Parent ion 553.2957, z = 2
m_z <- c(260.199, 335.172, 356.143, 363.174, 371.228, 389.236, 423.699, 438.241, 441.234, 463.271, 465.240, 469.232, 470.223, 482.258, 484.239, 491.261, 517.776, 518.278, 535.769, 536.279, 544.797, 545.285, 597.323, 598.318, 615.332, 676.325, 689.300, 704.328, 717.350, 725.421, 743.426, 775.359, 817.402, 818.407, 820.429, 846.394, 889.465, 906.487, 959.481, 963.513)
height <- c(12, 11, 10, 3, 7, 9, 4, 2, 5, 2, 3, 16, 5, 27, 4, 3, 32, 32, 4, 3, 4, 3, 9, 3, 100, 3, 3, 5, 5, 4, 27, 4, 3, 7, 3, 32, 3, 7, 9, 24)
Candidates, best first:
1. AAGYKPEELK [99%]
Modified residues: none
Chemical formula: C50H80N12O16
Calculated mass: 1104.5815 Da
Mass error: -4.2 ppm
Cleavages seen: 9 of 9
Measured neutral mass: 1104.577 Da
Fragment assignments: y2 (260.199); internal PEE (356.143); y3-H2O (371.228); y3 (389.236); b8++ (423.699); y8++ (482.258); internal KPEE (484.239); b5 (491.261); y9++ (517.776); y4 (518.278); y5-H2O (597.323); y5 (615.332); b7 (717.350); y6-H2O (725.421); y6 (743.426); b8 (846.394); y7-NH3 (889.465); y7 (906.487); b9 (959.481); y8 (963.513)

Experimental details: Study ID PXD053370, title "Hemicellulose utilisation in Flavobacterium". The analysed material came from Flavobacterium sp. F52. Conditions of this sample: material: whole cells; medium: minimal A medium with glucose. Proteins were subjected to digestion with trypsin. Run on Orbitrap Fusion.